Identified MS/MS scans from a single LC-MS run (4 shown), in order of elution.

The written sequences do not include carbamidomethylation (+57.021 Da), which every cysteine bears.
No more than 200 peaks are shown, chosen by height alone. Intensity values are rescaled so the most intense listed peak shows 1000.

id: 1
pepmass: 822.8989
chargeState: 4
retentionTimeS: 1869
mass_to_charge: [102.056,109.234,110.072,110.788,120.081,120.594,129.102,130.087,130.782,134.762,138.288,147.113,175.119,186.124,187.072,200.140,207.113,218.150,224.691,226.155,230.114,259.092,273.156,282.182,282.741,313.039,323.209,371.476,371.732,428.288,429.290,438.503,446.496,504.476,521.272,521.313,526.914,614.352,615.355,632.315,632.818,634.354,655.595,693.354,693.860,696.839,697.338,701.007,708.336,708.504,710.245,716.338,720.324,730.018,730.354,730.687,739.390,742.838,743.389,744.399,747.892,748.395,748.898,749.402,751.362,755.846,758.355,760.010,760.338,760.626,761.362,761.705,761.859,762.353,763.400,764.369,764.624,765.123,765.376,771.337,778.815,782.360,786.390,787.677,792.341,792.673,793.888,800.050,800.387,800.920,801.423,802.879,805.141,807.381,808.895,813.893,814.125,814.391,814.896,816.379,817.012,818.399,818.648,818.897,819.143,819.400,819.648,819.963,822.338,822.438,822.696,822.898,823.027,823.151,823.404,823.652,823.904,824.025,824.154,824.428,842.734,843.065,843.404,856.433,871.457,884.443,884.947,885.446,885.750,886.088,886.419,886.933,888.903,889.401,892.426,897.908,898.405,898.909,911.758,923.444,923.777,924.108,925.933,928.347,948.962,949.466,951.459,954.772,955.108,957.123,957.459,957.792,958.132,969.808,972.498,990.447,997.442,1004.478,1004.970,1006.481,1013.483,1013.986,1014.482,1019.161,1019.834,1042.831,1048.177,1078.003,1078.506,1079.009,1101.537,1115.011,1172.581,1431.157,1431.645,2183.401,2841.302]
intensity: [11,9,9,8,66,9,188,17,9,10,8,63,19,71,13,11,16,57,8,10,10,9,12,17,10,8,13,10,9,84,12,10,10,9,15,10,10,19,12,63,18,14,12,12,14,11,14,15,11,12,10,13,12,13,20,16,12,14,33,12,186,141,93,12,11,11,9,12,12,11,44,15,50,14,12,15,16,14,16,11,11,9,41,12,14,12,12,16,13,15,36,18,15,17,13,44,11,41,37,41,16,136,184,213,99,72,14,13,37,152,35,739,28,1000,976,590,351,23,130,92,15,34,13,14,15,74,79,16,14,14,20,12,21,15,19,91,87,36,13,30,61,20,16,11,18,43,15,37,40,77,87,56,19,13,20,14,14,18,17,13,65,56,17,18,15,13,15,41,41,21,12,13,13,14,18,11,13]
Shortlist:
* FSGKTLEENKEEEGSEPPKAETQEGEPIAK, high, 99%
Precursor neutral mass: 3287.566 Da; Residues the ladder does not order: F1-K4, E8-N9, S15-E16, P17-K19, G25-E26, P27-I28
Peaks accounted for:
823.151 precursor⁴⁺ 13C
823.404 precursor⁴⁺ 13C2
822.898 precursor⁴⁺
823.652 precursor⁴⁺ 13C3
818.897 precursor-NH3⁴⁺ 13C
129.102 y1-H2O
747.892 y14²⁺
818.648 precursor-NH3⁴⁺
748.395 y14²⁺ 13C
818.399 precursor-H2O⁴⁺
819.143 precursor-NH3⁴⁺ 13C2
748.898 y14²⁺ 13C2
897.908 b16²⁺
957.459 y26³⁺ 13C
898.405 b16²⁺ 13C
428.288 y4
884.947 y17²⁺ 13C
957.123 y26³⁺
884.443 y17²⁺
819.400 precursor-NH3⁴⁺ 13C3
186.124 internal-GK
120.081 Imm-F
1013.483 y19²⁺
632.315 b11²⁺
147.113 y1
923.777 y25³⁺ 13C
218.150 y2
1013.986 y19²⁺ 13C
957.792 y26³⁺ 13C2
761.859 b13²⁺ 13C
761.362 b13²⁺
1078.506 y20²⁺ 13C
1078.003 y20²⁺
898.909 b16²⁺ 13C2
843.065 y23³⁺ 13C
743.389 y7
923.444 y25³⁺
888.903 b16-H2O²⁺
1079.009 y20²⁺ 13C2
972.498 y9
924.108 y25³⁺ 13C2
886.419 y24³⁺ 13C2
730.354 b20³⁺ 13C
614.352 y6
958.132 y26³⁺ 13C3
1004.478 y19-H2O²⁺
948.962 y18²⁺
632.818 b11²⁺ 13C
1014.482 y19²⁺ 13C2
282.182 internal-PIA
130.087 y1-NH3
730.687 b20³⁺ 13C2
885.446 y17²⁺ 13C2
207.113 a2
842.734 y23³⁺
1048.177 b29³⁺
889.401 b16-H2O²⁺ 13C
761.705 y21³⁺
521.272 b5
871.457 y8
886.088 y24³⁺ 13C
634.354 b6
885.750 y24³⁺
697.338 b12²⁺ 13C
1431.157 b26²⁺
1172.581 y11
323.209 internal-PPK
187.072 internal-EG
843.404 y23³⁺ 13C2
730.018 b20³⁺
1006.481 b9
763.400 b7
273.156 internal-SGK
429.290 y4 13C
749.402 y14²⁺ 13C3
739.390 y14-NH3²⁺
615.355 y6 13C
1101.537 y10
102.056 Imm-E
696.839 b12²⁺
200.140 y2-H2O
526.914 b14³⁺
230.114 internal-TQ
226.155 internal-PK
259.092 internal-EE

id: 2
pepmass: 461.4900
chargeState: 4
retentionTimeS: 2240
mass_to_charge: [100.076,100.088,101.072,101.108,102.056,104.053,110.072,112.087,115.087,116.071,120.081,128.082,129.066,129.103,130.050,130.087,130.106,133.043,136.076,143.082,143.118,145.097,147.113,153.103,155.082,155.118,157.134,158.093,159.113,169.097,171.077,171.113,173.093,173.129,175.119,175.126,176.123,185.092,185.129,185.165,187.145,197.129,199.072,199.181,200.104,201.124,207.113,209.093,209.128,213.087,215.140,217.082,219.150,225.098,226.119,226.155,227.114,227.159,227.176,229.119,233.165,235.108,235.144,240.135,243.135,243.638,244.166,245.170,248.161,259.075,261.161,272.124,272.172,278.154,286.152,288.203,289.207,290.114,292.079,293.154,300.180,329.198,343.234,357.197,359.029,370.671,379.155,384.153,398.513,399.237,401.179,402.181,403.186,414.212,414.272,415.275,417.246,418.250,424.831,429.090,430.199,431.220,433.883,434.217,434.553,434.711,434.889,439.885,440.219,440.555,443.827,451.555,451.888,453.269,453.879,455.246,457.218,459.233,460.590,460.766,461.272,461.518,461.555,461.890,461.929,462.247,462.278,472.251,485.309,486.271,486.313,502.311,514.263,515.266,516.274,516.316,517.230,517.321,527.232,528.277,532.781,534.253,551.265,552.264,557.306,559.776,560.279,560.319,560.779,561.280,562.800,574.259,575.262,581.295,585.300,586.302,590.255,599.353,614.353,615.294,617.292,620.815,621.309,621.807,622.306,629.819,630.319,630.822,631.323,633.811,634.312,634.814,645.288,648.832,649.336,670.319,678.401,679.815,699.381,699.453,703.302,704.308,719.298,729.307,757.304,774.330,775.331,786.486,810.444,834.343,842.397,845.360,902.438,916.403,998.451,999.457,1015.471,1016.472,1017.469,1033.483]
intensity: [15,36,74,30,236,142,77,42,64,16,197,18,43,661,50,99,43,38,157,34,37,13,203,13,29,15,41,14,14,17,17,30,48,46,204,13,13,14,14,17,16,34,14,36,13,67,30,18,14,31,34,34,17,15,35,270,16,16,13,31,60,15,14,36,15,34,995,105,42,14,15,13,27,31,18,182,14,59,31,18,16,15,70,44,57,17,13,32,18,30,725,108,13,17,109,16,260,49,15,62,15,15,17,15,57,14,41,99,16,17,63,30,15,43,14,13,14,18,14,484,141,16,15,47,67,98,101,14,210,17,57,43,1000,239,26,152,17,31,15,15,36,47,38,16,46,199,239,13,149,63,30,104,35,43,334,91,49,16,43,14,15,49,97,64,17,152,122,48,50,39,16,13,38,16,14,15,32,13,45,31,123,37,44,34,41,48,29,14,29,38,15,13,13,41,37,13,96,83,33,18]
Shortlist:
* REDLAPKMCQEAAVPK, fairly high, 90%
Precursor neutral mass: 1841.931 Da; Residues the ladder does not order: R1-E2
Peaks accounted for:
514.263 b4
244.166 y2
401.179 b3
129.103 y1-H2O
585.300 b5
226.155 y2-H2O
515.266 b4 13C
102.056 Imm-E
485.309 y5
147.113 y1
629.819 y11²⁺
104.053 Imm-M
630.319 y11²⁺ 13C
414.272 y4
402.181 b3 13C
245.170 y2 13C
130.087 y1-NH3
621.309 y11-NH3²⁺
1015.471 y9-H2O
586.302 b5 13C
1016.472 y9-H2O 13C
101.072 Imm-Q
343.234 y3
201.124 internal-DL-CO
115.087 internal-AA-CO
621.807 y11-NH3²⁺ 13C
486.313 y5 13C
631.323 y11²⁺ 13C3
620.815 y11-H2O²⁺
774.330 internal-PKMCQE
630.822 y11²⁺ 13C2
557.306 a5
357.197 internal-PKM
130.106 y1-H2O 13C
614.353 y6
581.295 y10²⁺
112.087 Imm-R-NH3
157.134 internal-LA-CO
645.288 internal-PKMCQ
551.265 b9²⁺
133.043 Imm-C(cam)
143.118 internal-AV-CO
143.082 internal-AA
197.129 internal-VP
1017.469 y9-H2O 13C2
384.153 b3-NH3
292.079 internal-MC
229.119 internal-DL
171.113 internal-AV
101.108 Imm-K
775.331 internal-PKMCQE 13C
810.444 b7
286.152 b2
1033.483 y9
293.154 b5²⁺
517.230 internal-PKMC
622.306 y11-NH3²⁺ 13C2
169.097 internal-AP
486.271 a4
227.159 y2-H2O 13C
415.275 y4 13C
185.129 internal-LA
615.294 b10²⁺
679.815 b11²⁺
272.124 internal-EAA
902.438 y8
403.186 b3 13C2

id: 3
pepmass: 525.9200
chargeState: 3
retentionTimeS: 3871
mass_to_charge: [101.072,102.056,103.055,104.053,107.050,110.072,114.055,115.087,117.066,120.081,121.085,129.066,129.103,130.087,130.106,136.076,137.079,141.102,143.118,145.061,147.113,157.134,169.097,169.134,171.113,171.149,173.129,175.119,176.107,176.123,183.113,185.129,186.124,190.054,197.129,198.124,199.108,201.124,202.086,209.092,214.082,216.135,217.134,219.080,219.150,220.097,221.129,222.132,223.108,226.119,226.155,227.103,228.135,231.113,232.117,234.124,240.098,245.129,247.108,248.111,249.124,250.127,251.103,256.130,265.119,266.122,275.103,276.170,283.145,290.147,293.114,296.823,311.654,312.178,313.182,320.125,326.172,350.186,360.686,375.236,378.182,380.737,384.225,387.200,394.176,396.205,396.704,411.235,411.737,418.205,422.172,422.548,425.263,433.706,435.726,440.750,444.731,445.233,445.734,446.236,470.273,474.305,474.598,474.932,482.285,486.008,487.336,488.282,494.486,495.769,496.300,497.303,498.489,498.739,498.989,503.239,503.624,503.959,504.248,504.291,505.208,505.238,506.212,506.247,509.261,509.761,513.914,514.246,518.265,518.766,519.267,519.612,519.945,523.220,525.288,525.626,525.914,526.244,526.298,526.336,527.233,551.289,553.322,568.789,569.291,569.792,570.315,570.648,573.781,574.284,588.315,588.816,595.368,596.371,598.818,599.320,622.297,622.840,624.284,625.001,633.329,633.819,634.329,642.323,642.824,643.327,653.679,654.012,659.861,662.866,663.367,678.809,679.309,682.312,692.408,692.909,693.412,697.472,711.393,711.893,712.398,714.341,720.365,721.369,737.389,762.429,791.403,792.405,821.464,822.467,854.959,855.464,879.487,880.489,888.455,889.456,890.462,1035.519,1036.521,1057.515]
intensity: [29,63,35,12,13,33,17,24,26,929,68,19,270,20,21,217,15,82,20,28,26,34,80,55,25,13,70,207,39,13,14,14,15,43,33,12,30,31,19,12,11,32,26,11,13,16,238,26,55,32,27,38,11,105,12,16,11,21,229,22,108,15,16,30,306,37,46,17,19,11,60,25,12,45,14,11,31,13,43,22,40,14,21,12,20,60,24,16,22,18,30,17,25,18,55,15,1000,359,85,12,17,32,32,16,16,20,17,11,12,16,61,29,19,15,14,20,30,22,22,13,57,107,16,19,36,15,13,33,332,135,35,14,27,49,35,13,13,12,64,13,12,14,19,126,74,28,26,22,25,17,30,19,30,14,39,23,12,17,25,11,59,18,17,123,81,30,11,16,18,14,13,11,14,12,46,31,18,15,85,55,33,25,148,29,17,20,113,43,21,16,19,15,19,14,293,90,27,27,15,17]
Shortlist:
* EYFTFPASKSQDR, high, 99%
Precursor neutral mass: 1574.738 Da; Residues the ladder does not order: E1-Y2
Peaks accounted for:
444.731 y8²⁺
120.081 Imm-F
445.233 y8²⁺ 13C
518.265 y9²⁺
265.119 a2
888.455 y8
221.129 internal-FT-CO
136.076 Imm-Y
175.119 y1
720.365 y6
518.766 y9²⁺ 13C
568.789 y10²⁺
642.323 y11²⁺
791.403 y7
249.124 internal-FT
505.238 y4
231.113 internal-FT-H2O
889.456 y8 13C
445.734 y8²⁺ 13C2
141.102 internal-PA-CO
642.824 y11²⁺ 13C
169.097 internal-PA
569.291 y10²⁺ 13C
121.085 Imm-F 13C
102.056 a1
293.114 b2
396.205 y7²⁺
633.329 y5
435.726 y8-H2O²⁺
523.220 b4-H2O
275.103 b2-H2O
360.686 y6²⁺
792.405 y7 13C
266.122 a2 13C
509.261 y9-H2O²⁺
519.267 y9²⁺ 13C2
216.135 internal-SK
422.172 b3-H2O
643.327 y11²⁺ 13C2
256.130 internal-PAS
721.369 y6 13C
101.072 Imm-Q
569.792 y10²⁺ 13C2
1035.519 y9
890.462 y8 13C2
217.134 internal-FP-CO
222.132 internal-FT-CO 13C
396.704 y7²⁺ 13C
599.320 internal-PASKSQ
245.129 internal-FP
384.225 internal-PASK
506.247 y4 13C
418.205 y3
634.329 y5 13C
137.079 Imm-Y 13C
1036.521 y9 13C
250.127 internal-FT 13C
509.761 y9-H2O²⁺ 13C
176.123 y1 13C
232.117 internal-FT-H2O 13C
387.200 y7-H2O²⁺
446.236 y8²⁺ 13C3
198.124 internal-SK-H2O
290.147 y2

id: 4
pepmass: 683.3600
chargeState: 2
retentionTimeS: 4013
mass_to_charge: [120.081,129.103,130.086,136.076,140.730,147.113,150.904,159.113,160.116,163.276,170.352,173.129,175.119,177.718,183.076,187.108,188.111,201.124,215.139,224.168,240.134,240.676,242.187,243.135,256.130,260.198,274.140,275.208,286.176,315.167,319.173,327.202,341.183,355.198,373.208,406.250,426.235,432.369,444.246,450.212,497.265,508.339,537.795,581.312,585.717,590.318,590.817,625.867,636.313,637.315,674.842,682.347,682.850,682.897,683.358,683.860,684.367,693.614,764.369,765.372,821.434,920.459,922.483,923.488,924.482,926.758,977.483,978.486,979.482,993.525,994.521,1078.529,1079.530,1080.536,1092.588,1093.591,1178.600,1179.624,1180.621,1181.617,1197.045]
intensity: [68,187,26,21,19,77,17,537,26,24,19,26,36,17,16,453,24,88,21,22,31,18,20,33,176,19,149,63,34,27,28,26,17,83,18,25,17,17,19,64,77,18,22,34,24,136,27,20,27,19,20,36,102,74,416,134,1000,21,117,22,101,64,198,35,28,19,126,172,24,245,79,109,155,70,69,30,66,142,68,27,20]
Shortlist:
* SVSVATGLNMMKK, fairly high, 90%
Precursor neutral mass: 1364.705 Da; Residues the ladder does not order: S1-V2, G7-M10
Peaks accounted for:
159.113 a2
187.108 b2
993.525 y9
922.483 y8
129.103 y1-H2O
256.130 b3-H2O
274.140 b3
1179.624 y11
590.318 y11²⁺
821.434 y7
355.198 b4-H2O
994.521 y9 13C
497.265 y9²⁺
147.113 y1
1092.588 y10
1180.621 y11 13C
275.208 y2
923.488 y8 13C
581.312 y11-H2O²⁺
286.176 internal-VSV
1093.591 y10 13C
590.817 y11²⁺ 13C
1181.617 y11 13C2
130.086 y1-NH3
160.116 a2 13C
406.250 y3
188.111 b2 13C
537.795 y10-H2O²⁺
444.246 b5
373.208 b4
426.235 b5-H2O

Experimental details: Sample species: Homo sapiens. The sample: strain: K562; material: cytoplasmic fraction; extract: total protein; method: nanoLC-MS/MS Q Exactive Plus, data-dependent. The digesting enzyme was trypsin. Ion dissociation was performed by HCD.